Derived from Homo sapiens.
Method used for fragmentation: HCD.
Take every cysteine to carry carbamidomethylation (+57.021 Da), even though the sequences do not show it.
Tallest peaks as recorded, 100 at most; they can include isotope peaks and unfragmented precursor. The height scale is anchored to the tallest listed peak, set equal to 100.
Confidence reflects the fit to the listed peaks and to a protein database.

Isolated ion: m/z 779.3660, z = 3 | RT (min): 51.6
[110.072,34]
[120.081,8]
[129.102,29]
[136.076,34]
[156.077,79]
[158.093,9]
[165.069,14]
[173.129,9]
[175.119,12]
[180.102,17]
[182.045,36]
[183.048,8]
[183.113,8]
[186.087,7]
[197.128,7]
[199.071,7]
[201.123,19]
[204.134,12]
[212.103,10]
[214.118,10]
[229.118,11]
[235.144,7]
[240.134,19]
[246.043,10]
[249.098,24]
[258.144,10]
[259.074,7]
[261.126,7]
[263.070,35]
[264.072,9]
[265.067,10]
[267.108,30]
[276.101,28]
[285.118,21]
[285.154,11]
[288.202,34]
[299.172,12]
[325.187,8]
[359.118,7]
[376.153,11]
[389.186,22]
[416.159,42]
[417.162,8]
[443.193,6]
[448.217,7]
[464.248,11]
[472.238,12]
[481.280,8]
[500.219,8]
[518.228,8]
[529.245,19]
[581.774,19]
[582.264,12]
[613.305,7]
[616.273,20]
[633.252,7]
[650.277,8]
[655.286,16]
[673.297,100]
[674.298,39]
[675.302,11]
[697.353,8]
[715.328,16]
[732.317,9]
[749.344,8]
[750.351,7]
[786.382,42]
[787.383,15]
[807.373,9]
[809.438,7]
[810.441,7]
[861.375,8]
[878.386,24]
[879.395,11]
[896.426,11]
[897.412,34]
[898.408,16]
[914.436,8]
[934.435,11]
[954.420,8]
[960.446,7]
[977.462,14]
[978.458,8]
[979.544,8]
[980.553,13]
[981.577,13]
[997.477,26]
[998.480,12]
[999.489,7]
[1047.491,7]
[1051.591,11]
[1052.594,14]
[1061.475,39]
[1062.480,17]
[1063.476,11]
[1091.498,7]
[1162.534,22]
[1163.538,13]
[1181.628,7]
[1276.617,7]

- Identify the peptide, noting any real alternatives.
  VEKDENYVNAIM[+15.9949]QLGSIMEH
Confidence: 0.99

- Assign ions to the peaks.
  673.297 (y6), 156.077 (y1), 416.159 (y3), 786.382 (y7), 1061.475 (y9), 674.298 (y6 13C), 136.076 (imm Y), 897.412 (y8-NH3), 110.072 (imm H), 267.108 (y2-H2O), 276.101 (internal M[+15.9949]Q), 997.477 (y9-CH4SO), 878.386 (b7), 1162.534 (b10), 389.186 (internal IM[+15.9949]Q), 285.118 (y2), 616.273 (y5), 201.123 (a2), 529.245 (y4), 240.134 (internal EK-H2O), 581.774 (b10++), 1062.480 (y9 13C), 898.408 (y8-NH3 13C), 655.286 (y6-H2O), 715.328 (b6), 787.383 (y7 13C), 977.462 (b8), 1163.538 (b10 13C), 299.172 (internal NAI), 998.480 (y9-CH4SO 13C), 472.238 (b4), 675.302 (y6 13C2), 879.395 (b7 13C), 896.426 (y8-H2O), 285.154 (internal VNA), 229.118 (b2), 1063.476 (y9 13C2), 214.118 (internal VN), 258.144 (internal EK), 158.093 (internal NA-CO), 914.436 (y8), 861.375 (b7-NH3), 417.162 (y3 13C), 978.458 (b8 13C), 448.217 (internal YVNA), 1091.498 (b9), 960.446 (b8-NH3), 999.489 (y9-CH4SO 13C2), 186.087 (internal NA), 359.118 (internal DEN), 261.126 (internal IM[+15.9949])